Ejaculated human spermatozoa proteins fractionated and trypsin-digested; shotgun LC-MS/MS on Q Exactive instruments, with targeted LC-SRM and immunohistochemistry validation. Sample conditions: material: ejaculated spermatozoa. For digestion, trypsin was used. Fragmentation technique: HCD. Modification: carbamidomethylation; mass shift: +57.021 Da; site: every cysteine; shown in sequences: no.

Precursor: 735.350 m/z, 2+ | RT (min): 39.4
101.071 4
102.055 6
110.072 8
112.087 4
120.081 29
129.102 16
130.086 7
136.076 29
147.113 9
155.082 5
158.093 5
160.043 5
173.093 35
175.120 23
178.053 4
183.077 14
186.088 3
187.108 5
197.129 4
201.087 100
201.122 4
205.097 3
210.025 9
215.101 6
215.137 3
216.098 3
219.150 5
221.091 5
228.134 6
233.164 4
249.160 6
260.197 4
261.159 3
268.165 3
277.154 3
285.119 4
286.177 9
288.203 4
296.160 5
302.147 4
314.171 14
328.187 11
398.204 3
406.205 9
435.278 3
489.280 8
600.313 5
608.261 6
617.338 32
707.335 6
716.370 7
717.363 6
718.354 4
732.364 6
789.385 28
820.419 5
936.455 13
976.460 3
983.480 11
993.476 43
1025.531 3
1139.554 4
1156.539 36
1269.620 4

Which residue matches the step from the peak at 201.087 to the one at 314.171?
A difference of 113.084 is observed; it matches leucine or isoleucine (L/I), residue mass 113.084.

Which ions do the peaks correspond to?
{"y1 +R": 175.120, "y2 +L": 288.203, "y4 +SN": 489.280, "y5 +Q": 617.338, "y6 +D": 732.364, "y7 +G": 789.385, "y8 +F": 936.455, "y9 +G": 993.476, "y10 +Y": 1156.539, "y11 +I": 1269.620, "b2 +(+42.01)-SA": 201.087, "b3 +I": 314.171, "y1-NH3": 158.093, "y5-NH3": 600.313, "b2-H2O": 183.077, "b3-H2O": 296.160, "a1": 102.055, "a2": 173.093, "a3": 286.177, "internal-GF": 205.097, "internal-QS": 216.098, "internal-YG": 221.091, "internal-NL": 228.134, "internal-IY-CO": 249.160, "internal-IY": 277.154, "immonium Q": 101.071, "immonium R-NH3": 112.087, "immonium F": 120.081, "immonium Y": 136.076}

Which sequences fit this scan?
(+42.01)-SAIYGFGDQSNLR, 90%

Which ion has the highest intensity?
That's b2 at m/z 201.087, in other words the first 2 residues (SA), charge 1+.

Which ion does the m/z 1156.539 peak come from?
The peak at m/z 1156.539 comes from y10, that is, the last 10 residues (YGFGDQSNLR), charge 1+.

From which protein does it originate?
Saccharopine dehydrogenase-like oxidoreductase (SCCPDH, Q8NBX0), residues 199 to 211.